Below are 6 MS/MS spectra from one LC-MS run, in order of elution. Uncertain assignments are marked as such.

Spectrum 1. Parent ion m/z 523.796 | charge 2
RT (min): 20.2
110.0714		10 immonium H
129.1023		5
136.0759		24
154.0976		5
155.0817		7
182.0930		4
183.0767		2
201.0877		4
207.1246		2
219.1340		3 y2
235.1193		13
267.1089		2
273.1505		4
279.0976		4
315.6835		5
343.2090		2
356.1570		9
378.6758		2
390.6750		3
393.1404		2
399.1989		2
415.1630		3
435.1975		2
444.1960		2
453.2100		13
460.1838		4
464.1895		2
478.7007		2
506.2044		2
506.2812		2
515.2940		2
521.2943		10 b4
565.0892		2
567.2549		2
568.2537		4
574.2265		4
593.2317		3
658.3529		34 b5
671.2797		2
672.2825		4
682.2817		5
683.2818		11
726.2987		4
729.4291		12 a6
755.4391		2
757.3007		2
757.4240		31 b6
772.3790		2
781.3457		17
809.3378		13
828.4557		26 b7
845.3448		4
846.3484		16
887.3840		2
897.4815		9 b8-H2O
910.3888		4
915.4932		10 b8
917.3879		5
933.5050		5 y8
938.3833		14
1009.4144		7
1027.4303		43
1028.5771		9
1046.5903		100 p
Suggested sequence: IRNHHVASL (0.90)
Mods: none
Molecular formula: C45H75N17O12
Protein match: Activating signal cointegrator 1 complex subunit 3 (ASCC3, Q8N3C0)
Organism: Homo sapiens
Precursor neutral mass: 1045.577 Da
Residues the ladder does not order: R2-H4
Likely interfering peptide: QAYDNPHEA (2+, m/z 522.72): 356.16 y3; 453.21 y4; 567.25 y5; 682.28 y6; 845.34 y7

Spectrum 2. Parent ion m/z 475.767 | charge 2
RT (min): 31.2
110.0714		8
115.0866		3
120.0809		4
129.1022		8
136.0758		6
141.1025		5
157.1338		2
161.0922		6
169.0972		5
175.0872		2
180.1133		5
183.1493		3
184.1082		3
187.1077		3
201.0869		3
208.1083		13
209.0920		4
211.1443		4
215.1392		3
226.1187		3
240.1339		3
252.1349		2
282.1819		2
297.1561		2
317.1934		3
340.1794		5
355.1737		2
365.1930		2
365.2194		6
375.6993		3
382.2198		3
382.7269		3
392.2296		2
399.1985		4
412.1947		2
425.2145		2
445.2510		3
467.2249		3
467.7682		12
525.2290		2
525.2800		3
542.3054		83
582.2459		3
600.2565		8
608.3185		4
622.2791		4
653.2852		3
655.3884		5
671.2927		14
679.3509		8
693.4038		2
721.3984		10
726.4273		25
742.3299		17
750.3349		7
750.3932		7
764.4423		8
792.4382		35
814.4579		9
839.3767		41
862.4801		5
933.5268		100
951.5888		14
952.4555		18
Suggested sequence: none found
Precursor neutral mass: 949.519 Da
Seems to contain ions of: QPALPQRAA (2+, m/z 476.27): 161.09 y2; 226.12 b2; 297.16 b3; 317.19 y3; 445.25 y4; 542.31 y5; 655.39 y6; 726.43 y7

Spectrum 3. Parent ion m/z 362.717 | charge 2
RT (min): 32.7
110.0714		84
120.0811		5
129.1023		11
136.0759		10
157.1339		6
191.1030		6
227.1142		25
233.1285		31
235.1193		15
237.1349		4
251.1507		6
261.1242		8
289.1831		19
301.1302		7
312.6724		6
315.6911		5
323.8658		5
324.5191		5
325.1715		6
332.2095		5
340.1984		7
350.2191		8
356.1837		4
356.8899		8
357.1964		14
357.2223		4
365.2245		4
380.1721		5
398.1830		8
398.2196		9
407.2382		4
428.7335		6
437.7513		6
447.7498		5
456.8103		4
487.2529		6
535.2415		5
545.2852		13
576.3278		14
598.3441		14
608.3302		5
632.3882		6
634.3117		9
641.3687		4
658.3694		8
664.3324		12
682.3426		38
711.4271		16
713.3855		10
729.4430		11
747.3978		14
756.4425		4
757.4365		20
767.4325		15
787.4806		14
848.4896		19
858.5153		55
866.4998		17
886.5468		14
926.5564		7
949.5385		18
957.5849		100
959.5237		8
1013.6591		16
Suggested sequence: not identified
Precursor neutral mass: 723.419 Da

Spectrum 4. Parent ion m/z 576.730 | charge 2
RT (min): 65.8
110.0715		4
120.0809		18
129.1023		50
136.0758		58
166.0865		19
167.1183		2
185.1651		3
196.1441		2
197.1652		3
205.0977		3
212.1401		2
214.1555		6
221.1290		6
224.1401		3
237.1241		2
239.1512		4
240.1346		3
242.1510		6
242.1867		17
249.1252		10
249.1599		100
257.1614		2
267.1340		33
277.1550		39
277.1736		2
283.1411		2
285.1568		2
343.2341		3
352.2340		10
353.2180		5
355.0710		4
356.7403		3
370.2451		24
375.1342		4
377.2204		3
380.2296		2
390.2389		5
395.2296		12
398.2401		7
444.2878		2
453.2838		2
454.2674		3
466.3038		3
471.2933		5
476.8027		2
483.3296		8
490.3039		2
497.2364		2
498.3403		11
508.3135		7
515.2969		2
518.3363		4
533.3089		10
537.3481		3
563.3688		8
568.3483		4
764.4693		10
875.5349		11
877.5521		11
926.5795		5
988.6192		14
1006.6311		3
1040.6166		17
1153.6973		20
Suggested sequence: no peptide assigned
Precursor neutral mass: 1151.445 Da
Seems to contain ions of: IYIKQIKTF (2+, m/z 577.35): 166.09 y1; 267.13 y2; 277.16 b2; 390.24 b3; 395.23 y3; 508.31 y4; 518.34 b4; 764.47 y6; 877.55 y7; 988.62 b8; 1040.62 y8

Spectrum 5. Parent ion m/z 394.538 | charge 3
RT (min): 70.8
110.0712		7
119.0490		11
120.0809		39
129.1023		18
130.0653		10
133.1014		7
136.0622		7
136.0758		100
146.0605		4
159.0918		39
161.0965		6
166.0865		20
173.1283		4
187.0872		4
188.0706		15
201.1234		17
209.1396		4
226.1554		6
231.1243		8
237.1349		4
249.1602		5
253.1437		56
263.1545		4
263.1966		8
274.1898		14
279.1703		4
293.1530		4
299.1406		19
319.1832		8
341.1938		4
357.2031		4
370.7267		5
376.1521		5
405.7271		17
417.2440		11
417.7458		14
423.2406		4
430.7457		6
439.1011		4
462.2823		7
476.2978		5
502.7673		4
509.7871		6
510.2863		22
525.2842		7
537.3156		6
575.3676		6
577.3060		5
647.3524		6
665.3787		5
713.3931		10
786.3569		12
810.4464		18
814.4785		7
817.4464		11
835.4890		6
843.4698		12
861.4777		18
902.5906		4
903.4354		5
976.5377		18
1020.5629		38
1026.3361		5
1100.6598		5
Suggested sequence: unassigned
Precursor neutral mass: 1180.592 Da

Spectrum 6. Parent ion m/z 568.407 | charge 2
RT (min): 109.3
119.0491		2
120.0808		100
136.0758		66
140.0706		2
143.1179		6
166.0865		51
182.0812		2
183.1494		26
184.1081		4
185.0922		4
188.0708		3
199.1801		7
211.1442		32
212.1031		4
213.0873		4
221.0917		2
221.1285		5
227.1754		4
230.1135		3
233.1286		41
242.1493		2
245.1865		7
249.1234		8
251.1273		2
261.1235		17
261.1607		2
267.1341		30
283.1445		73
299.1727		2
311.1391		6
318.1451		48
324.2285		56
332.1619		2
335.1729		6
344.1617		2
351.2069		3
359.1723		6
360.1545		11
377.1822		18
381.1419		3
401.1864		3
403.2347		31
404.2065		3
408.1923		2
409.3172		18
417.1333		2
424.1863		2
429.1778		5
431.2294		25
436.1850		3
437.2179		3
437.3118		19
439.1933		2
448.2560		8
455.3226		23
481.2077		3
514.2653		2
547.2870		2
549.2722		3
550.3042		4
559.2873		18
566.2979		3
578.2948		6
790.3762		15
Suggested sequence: not identified
Precursor neutral mass: 1134.799 Da

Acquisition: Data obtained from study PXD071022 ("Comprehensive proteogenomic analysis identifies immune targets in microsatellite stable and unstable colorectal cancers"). The material is from Homo sapiens. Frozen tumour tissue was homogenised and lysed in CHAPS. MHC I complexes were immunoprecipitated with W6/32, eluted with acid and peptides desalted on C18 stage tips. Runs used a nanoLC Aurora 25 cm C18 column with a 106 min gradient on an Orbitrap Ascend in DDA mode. Sample details: material: primary tumor tissue (colon); clinical group: colorectal adenocarcinoma; extract: HLA class I peptides (W6/32 immunoprecipitation). No enzymatic digestion preceded the measurement of these peptides. These spectra were measured on Orbitrap Ascend.